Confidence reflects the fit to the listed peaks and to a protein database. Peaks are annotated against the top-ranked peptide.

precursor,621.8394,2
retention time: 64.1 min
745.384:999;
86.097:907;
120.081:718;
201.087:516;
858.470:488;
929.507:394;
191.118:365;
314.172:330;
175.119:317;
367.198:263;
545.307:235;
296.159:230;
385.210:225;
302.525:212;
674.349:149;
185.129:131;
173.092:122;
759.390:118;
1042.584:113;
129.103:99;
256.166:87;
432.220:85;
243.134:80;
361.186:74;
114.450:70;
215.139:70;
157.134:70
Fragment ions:
86.097,immonium L/I
157.134,internal-AL-CO
173.092,a2
175.119,y1
185.129,internal-AL
201.087,b2
215.139,internal-EI-CO
243.134,internal-EI
256.166,internal-ALA
296.159,b3-H2O
314.172,b3
361.186,y3
367.198,b4-H2O
385.210,b4
432.220,y4
545.307,y5
674.349,y6
745.384,y7
858.470,y8
929.507,y9
1042.584,y10
ID: EALAIAEIAGER
Match confidence: 99%
Alternative assignments: none
Modifications: none; Precursor mass error: +2.2 ppm; Share of listed intensity explained: 79%; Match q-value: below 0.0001; Observed mass: 1241.664 Da; Residues the ladder does not order: E1-A2, G10-E11

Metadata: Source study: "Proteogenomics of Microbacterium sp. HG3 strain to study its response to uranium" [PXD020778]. Sample organism: Microbacterium sp. Experimental condition: strain: HG3. Protease for the digest: trypsin. The instrument used was Q Exactive HF.